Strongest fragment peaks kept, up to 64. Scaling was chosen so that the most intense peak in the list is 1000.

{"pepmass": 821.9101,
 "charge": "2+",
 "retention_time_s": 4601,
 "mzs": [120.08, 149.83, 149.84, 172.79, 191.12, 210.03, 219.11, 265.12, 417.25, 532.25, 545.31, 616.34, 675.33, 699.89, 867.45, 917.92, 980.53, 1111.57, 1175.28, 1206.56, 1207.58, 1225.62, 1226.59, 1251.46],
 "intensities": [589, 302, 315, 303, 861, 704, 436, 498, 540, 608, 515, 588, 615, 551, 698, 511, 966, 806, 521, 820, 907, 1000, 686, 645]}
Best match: AFAQNMLNHAQAQAK (0.99)
Chemical formula: C70H111N23O21S | Error: +0.7 ppm | Matched intensity: 55% | Backbone bonds with an ion: 8 of 14 | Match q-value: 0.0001 | Observed mass: 1641.806 Da | Residues whose order the peaks leave open: A1-F2, A3-Q4, N8-H9, A12-K15
Assigned peaks:
m/z 120.08: imm. F
m/z 191.12: a2
m/z 219.11: b2
m/z 417.25: y4
m/z 532.25: b5
m/z 545.31: y5
m/z 616.34: y6
m/z 867.45: y8
m/z 980.53: y9
m/z 1111.57: y10
m/z 1225.62: y11
m/z 1226.59: b11

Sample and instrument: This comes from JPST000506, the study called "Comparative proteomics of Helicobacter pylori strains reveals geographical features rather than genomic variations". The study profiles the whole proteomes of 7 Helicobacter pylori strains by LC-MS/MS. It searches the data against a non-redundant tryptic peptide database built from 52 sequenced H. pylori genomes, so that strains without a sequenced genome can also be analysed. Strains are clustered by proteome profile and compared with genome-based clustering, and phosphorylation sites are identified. Experimental condition: organism: Helicobacter pylori. Digestion was done with trypsin.